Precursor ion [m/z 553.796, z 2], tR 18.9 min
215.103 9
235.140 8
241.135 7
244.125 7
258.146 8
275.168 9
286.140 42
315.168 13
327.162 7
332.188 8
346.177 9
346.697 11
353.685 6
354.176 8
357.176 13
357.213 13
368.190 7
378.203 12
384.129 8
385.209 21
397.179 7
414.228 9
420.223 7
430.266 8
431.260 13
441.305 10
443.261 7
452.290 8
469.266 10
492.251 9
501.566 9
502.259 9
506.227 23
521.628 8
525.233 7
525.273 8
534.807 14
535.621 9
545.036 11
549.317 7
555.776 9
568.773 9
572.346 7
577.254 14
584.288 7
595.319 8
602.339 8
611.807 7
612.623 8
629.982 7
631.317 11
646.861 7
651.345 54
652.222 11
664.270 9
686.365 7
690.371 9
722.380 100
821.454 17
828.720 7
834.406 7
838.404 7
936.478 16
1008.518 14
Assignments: 215.103: int(DV) | 258.146: a3 | 275.168: y2 | 286.140: b3 | 315.168: y3-NH3 | 332.188: y3 | 357.176: int(ADVA) | 357.213: a4 | 385.209: b4 | 414.228: y4-NH3 | 431.260: y4 | 651.345: y6 | 722.380: y7 | 821.454: y8 | 936.478: y9
Putative peptide: VADVAGYVGQK
Probability correct: 99%
PTMs: none; Monoisotopic mass: 1105.5768 Da; Cleavages seen: 7 of 10; Source protein: P24 oleosin (LOC101509783, A0A1S2XJM3); Position in protein: 157-167; Termini: one end was not made by the enzyme; Residues whose order the peaks leave open: V1-A2, G6-Y7, Q10-K11

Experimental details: Which instrument? timsTOF Pro.